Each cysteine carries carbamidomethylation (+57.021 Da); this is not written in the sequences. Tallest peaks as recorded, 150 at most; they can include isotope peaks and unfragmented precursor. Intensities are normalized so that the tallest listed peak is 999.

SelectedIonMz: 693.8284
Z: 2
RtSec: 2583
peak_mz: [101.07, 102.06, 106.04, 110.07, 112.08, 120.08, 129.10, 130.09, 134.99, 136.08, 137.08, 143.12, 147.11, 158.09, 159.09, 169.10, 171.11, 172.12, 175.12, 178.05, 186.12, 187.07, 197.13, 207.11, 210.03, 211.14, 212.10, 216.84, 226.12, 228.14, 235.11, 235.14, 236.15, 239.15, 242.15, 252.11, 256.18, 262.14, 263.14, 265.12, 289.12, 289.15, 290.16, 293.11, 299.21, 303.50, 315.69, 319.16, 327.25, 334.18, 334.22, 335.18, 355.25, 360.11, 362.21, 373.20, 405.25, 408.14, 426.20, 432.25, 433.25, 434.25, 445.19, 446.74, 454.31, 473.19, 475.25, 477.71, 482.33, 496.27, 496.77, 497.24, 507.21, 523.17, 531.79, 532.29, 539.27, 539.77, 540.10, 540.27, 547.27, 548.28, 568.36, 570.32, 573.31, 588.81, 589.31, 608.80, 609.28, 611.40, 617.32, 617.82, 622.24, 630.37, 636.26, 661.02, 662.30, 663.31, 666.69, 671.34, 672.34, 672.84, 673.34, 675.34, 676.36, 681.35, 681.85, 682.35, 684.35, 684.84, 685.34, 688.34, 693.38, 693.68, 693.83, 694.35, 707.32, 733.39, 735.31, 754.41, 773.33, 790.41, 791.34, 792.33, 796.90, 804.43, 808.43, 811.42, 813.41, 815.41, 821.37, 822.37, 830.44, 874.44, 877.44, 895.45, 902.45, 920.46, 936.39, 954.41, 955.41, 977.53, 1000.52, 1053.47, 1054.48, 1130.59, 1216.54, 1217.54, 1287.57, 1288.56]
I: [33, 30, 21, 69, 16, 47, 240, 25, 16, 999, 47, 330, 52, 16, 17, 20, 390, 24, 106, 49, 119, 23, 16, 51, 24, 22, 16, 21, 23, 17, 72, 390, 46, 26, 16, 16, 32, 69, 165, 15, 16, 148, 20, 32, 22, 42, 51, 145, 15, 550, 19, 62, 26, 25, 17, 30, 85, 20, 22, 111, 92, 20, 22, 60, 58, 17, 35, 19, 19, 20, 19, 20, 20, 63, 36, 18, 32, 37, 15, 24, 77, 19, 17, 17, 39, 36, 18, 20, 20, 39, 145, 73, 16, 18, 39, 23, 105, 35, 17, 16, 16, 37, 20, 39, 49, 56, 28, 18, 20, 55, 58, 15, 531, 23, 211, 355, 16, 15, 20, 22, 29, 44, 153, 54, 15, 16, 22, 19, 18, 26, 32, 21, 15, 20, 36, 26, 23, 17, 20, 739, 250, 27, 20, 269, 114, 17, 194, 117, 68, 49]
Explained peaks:
- 262.14: y2+ +KD
- 319.16: y3+ +G
- 432.25: y4+ +L
- 547.27: y5+ +D
- 662.30: y6+ +D
- 791.34: y7+ +E
- 954.41: y8+ +Y
- 477.71: y8++
- 1053.47: y9+ +V
- 1216.54: y10+ +Y
- 1287.57: y11+ +A
- 171.11: b2+ +VA
- 334.18: b3+ +Y
- 433.25: b4+ +V
- 773.33: y7-H2O+
- 936.39: y8-H2O+
- 143.12: a2+
- 405.25: a4+
- 186.12: int(GK)
- 207.11: int(AY-CO)
- 235.11: int(AY)
- 235.14: int(YV-CO)
- 263.14: int(YV)
- 265.12: int(YE-CO)
- 293.11: int(YE)
- 299.21: int(LGK)
- 360.11: int(EDD)
- 408.14: int(YED)
- 426.20: int(YVY)
- 473.19: int(EDDL)
- 497.24: int(AYVY)
- 507.21: int(VYED)
- 523.17: int(YEDD)
- 102.06: immonium E
- 136.08: immonium Y
- 137.08: immonium Y isotope
- 172.12: b2+ isotope
- 236.15: int(YV-CO) isotope
- 335.18: b3+ isotope
- 434.25: b4+ isotope
- 548.28: y5+ isotope
- 663.31: y6+ isotope
- 955.41: y8+ isotope
- 1054.48: y9+ isotope
- 1217.54: y10+ isotope
Likeliest peptide: VAYVYEDDLGKD (prob. 99%)
Theoretical neutral mass: 1385.6351 Da
Backbone bonds with an ion: 10 of 11
From protein: Elongation factor G (fusA, A0ABT6T972)
Position in protein: 182-193
Residues whose order the peaks leave open: K11-D12

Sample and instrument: The sample was prepared from Cohnella sp. The digesting enzyme was trypsin. The mass spectrometer used was Q Exactive HF, with HCD as the fragmentation method.